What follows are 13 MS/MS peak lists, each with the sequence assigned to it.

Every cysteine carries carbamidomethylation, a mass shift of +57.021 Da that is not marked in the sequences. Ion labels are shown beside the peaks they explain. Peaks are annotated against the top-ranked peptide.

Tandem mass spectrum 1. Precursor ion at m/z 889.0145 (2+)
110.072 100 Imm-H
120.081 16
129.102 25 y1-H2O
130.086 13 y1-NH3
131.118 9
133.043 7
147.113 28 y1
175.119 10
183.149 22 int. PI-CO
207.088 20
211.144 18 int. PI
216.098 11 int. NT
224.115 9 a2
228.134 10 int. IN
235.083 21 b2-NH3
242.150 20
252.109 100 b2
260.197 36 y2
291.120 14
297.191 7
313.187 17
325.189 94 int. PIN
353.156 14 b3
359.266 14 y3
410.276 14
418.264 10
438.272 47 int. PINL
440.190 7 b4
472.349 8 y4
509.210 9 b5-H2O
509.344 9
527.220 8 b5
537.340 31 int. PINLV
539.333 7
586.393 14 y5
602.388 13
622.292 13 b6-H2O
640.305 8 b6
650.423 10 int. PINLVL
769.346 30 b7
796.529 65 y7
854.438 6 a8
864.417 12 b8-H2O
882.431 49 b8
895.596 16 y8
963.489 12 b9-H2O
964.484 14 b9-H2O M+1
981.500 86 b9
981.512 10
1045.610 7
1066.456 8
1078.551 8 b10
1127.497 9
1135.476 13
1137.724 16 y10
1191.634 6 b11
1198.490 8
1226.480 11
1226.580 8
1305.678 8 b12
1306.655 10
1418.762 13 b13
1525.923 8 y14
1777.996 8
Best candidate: HNTSSIEIVPINLVLK
Assignment confidence: firm, 99%
Modifications: none
Theoretical neutral mass: 1776.0145 Da
Intensity explained: 79%

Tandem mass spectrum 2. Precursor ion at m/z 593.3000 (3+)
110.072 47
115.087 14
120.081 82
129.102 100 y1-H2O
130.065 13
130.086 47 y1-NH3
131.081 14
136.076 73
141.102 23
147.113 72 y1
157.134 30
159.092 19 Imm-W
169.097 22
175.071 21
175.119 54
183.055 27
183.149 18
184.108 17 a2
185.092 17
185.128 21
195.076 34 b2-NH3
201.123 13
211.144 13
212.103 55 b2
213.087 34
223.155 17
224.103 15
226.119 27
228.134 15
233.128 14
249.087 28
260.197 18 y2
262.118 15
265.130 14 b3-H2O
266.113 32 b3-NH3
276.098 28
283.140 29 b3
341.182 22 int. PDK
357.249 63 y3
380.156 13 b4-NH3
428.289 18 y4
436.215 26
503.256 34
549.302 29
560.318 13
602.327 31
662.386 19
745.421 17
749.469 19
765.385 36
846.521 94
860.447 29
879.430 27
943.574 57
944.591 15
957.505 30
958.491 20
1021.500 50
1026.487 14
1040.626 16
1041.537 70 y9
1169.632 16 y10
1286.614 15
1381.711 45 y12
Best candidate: NPANPDKPQDSWAPLK
Assignment confidence: firm, 99%
Modifications: none
Theoretical neutral mass: 1776.8795 Da
Intensity explained: 35%

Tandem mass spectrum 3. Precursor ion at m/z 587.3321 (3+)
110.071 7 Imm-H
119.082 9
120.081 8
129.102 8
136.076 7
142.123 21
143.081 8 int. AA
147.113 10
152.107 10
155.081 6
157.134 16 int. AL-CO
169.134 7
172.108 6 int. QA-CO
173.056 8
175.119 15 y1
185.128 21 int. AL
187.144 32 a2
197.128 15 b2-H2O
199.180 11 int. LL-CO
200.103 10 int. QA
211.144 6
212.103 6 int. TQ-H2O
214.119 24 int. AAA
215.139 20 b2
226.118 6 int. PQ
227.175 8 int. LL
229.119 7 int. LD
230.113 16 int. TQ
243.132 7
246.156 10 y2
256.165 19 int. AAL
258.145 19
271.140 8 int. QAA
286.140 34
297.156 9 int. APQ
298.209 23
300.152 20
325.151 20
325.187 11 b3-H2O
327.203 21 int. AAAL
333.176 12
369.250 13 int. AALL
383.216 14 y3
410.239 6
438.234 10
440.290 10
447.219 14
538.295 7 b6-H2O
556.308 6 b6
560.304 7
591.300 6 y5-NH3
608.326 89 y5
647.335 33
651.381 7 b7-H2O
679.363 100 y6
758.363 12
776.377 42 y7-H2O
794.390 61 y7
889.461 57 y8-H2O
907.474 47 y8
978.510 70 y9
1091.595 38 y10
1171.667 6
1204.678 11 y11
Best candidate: LTQAAALLALDAPQHAR
Assignment confidence: firm, 99%
Modifications: none
Theoretical neutral mass: 1758.9741 Da
Intensity explained: 72%
Species: Spodoptera frugiperda

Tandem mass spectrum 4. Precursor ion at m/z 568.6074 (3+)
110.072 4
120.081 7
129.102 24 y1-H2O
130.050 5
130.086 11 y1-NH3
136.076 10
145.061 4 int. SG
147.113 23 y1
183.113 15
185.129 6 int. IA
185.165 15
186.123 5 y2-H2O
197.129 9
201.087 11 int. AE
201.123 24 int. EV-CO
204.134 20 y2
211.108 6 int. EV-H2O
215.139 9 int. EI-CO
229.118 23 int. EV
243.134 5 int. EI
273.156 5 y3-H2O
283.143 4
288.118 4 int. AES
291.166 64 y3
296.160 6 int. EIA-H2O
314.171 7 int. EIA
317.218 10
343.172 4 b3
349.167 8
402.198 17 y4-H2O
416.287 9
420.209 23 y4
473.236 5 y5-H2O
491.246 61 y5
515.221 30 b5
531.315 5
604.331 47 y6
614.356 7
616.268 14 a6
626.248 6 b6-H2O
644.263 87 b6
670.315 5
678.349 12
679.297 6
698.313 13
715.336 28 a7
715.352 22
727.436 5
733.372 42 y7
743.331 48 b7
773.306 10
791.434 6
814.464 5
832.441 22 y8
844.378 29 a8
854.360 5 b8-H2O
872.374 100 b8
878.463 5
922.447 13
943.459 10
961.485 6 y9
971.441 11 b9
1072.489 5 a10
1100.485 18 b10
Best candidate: GERGDEVEVEIAESGK
Assignment confidence: firm, 99%
Modifications: none
Theoretical neutral mass: 1702.8010 Da
Intensity explained: 80%

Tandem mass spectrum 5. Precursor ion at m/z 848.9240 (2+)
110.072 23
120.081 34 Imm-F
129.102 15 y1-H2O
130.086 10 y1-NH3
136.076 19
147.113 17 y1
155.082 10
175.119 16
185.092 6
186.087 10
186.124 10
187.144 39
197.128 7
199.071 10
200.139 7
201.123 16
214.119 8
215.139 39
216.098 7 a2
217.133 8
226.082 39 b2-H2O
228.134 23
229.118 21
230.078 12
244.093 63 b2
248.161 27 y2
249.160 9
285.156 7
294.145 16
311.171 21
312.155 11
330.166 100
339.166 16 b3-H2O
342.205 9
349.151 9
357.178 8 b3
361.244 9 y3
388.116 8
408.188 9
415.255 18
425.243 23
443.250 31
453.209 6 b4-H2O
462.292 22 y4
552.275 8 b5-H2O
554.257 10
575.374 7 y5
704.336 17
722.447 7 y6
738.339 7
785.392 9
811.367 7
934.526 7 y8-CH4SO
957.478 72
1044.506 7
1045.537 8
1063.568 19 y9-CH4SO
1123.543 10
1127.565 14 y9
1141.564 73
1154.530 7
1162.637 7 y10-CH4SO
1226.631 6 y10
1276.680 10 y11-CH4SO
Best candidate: ENINVEEM[Oxidation]FLTITK
Assignment confidence: firm, 99%
Modifications: oxidation on M8
Theoretical neutral mass: 1695.8389 Da
Intensity explained: 31%

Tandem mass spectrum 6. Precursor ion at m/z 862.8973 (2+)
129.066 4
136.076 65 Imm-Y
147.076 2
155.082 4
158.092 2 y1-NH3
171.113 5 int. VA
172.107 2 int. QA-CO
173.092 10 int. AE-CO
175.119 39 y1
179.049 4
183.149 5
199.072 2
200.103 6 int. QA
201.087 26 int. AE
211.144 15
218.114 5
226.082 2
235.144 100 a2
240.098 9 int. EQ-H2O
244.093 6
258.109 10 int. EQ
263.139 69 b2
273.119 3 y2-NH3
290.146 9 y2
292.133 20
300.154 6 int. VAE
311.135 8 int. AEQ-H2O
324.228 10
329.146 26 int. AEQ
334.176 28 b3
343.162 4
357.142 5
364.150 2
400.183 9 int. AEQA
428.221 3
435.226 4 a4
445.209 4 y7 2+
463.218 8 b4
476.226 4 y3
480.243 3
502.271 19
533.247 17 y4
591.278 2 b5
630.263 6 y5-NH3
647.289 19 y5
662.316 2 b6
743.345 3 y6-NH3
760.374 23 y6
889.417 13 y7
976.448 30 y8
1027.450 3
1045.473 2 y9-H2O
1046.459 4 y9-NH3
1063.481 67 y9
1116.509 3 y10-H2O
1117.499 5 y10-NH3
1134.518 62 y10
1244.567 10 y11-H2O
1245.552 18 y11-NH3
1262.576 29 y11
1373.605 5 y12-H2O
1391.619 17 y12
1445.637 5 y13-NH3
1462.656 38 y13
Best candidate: YVAEQASSELNGWDR
Assignment confidence: firm, 99%
Modifications: none
Theoretical neutral mass: 1723.7802 Da
Intensity explained: 88%
Species: Spodoptera frugiperda

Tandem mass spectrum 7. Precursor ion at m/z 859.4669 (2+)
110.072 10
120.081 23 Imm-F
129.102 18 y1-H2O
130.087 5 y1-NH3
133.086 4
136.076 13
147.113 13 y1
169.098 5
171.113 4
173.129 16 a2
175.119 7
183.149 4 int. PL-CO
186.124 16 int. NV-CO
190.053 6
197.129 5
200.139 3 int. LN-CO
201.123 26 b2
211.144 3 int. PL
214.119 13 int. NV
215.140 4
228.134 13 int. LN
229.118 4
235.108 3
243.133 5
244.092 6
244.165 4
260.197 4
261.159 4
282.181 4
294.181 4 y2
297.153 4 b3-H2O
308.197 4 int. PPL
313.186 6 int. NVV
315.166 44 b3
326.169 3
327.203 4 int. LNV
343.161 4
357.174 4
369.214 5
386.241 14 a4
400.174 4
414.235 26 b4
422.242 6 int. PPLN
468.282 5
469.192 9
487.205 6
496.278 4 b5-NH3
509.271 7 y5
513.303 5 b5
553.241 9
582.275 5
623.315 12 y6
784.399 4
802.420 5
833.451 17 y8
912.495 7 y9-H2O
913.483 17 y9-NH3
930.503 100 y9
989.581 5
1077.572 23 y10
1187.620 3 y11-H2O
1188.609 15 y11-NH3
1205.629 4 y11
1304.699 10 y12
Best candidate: SLNVVQFPPLNGGTFK
Assignment confidence: firm, 99%
Modifications: none
Theoretical neutral mass: 1716.9199 Da
Intensity explained: 76%
Species: Spodoptera frugiperda

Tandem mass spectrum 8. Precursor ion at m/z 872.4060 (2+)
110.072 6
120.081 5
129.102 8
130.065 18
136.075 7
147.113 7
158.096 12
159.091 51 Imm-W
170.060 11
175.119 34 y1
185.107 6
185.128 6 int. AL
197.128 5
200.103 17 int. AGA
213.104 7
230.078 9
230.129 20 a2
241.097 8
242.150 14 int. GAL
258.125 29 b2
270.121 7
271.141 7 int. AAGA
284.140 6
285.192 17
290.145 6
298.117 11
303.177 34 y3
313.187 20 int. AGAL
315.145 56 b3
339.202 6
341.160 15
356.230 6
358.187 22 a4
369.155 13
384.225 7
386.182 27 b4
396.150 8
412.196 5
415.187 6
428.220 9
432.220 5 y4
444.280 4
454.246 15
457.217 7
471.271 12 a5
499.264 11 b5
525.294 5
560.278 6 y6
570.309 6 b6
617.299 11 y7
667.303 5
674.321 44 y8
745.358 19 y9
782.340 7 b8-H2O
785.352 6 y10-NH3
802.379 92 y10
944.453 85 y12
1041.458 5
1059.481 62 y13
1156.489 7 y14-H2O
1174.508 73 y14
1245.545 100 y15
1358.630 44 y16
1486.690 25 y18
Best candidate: WAGALADDAAGAGGGAEGAR
Assignment confidence: firm, 99%
Modifications: none
Theoretical neutral mass: 1742.7972 Da
Intensity explained: 78%
Species: Spodoptera frugiperda

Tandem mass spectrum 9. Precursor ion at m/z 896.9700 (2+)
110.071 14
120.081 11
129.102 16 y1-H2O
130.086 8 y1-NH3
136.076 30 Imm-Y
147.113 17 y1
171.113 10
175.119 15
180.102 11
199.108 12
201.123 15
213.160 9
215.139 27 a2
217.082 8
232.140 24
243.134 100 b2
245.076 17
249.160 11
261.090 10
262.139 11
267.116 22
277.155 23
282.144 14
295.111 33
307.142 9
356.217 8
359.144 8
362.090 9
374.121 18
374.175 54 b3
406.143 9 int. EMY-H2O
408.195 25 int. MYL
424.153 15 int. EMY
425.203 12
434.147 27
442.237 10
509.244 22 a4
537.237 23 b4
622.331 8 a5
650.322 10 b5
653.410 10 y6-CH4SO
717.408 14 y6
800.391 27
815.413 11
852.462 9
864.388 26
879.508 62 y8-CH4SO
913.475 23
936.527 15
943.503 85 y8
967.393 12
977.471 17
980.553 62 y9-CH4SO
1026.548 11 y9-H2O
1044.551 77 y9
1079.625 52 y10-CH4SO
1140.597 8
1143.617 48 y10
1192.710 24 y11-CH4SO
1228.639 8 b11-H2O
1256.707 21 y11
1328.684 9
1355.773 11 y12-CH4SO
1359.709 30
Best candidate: LEMYLVTPEGLRPM[Oxidation]K
Assignment confidence: firm, 99%
Modifications: oxidation on M14
Theoretical neutral mass: 1791.9263 Da
Intensity explained: 60%

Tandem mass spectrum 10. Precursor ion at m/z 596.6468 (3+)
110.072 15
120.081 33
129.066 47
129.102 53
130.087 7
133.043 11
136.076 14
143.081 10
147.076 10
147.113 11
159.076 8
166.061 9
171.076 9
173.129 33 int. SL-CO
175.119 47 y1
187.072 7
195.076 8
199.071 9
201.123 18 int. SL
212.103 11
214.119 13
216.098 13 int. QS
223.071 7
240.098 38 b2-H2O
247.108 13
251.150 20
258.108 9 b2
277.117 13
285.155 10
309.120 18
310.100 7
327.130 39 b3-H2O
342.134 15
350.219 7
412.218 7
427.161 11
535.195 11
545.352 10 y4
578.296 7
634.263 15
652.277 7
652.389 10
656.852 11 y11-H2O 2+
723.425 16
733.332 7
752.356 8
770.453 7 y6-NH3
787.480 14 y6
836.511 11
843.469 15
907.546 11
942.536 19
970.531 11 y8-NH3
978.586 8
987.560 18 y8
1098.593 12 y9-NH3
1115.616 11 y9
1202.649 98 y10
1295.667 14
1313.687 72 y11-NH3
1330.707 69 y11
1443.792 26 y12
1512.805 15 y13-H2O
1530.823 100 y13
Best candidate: EQSLQSQAELETLRR
Assignment confidence: firm, 99%
Modifications: none
Theoretical neutral mass: 1786.9173 Da
Intensity explained: 54%
Species: Spodoptera frugiperda

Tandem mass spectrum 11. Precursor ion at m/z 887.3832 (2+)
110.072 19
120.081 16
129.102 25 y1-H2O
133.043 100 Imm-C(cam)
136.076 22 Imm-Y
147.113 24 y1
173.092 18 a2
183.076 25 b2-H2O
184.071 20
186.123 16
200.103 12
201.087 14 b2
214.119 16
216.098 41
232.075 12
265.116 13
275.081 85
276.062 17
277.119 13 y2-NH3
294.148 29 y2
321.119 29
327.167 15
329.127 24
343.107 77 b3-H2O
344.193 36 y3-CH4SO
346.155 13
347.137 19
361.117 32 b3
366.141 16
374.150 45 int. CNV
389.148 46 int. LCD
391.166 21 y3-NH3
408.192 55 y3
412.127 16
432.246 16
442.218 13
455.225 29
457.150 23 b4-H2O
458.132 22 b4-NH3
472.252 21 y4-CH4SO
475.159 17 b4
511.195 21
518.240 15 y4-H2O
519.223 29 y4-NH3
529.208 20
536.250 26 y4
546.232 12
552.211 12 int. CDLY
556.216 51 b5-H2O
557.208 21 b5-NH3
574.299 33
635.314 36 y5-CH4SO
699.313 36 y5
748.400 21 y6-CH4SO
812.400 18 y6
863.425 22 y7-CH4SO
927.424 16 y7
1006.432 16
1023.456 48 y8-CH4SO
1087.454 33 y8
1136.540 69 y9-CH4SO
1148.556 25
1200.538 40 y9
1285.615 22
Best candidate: EACNVLCDLYQNM[Oxidation]K
Assignment confidence: firm, 99%
Modifications: oxidation on M13
Theoretical neutral mass: 1772.7532 Da
Intensity explained: 66%

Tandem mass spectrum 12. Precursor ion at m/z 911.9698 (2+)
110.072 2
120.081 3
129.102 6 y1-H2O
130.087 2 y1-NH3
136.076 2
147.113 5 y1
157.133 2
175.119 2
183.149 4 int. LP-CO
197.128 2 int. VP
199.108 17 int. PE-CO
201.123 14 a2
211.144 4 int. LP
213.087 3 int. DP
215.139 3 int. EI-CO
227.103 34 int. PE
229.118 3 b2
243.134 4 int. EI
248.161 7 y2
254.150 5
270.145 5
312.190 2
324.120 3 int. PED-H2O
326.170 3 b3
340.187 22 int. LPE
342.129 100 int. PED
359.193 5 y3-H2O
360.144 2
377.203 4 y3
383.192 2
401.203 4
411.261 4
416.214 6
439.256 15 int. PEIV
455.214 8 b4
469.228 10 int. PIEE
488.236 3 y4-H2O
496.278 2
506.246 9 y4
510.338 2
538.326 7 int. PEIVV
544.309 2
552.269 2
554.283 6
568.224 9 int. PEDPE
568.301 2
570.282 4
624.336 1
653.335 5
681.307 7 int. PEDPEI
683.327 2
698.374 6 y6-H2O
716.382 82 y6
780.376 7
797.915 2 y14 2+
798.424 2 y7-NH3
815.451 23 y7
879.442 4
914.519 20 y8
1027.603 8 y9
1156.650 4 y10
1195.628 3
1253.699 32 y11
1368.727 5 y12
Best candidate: DLPEDPEIVVPIEETK
Assignment confidence: firm, 99%
Modifications: none
Theoretical neutral mass: 1821.9248 Da
Intensity explained: 86%

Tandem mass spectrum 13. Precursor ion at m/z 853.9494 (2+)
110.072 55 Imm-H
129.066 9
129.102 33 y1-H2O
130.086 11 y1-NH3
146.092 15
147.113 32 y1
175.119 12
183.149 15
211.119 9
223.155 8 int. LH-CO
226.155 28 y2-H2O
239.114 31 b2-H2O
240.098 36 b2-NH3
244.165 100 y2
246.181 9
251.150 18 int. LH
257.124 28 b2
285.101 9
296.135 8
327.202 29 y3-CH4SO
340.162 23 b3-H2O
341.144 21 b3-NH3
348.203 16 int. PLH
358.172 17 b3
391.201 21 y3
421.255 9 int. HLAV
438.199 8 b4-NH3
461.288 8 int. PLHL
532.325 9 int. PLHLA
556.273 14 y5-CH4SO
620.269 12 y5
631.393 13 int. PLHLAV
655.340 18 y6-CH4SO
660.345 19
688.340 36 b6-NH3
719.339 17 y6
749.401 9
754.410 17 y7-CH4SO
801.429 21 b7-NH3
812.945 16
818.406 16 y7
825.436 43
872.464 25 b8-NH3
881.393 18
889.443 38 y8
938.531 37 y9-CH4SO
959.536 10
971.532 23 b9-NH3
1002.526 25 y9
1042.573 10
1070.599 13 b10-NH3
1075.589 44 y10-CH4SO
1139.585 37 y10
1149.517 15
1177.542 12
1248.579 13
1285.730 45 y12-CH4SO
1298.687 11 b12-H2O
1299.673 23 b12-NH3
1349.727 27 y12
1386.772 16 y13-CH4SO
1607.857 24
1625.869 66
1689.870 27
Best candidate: QQTPLHLAVVNDM[Oxidation]PK
Assignment confidence: firm, 99%
Modifications: oxidation on M13
Theoretical neutral mass: 1705.8821 Da
Intensity explained: 75%

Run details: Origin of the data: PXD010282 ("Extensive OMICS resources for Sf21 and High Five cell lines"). The study covers Spodoptera frugiperda and Trichoplusia ni. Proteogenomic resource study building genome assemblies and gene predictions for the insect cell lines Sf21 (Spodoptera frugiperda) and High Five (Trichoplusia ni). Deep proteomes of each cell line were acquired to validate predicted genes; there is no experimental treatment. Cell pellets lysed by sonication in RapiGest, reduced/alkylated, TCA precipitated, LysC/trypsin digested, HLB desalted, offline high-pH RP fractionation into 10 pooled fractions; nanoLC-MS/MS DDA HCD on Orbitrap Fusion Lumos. Cleaved with trypsin. Multiply charged fragments may be listed at their singly charged m/z, since the data were charge-deconvoluted.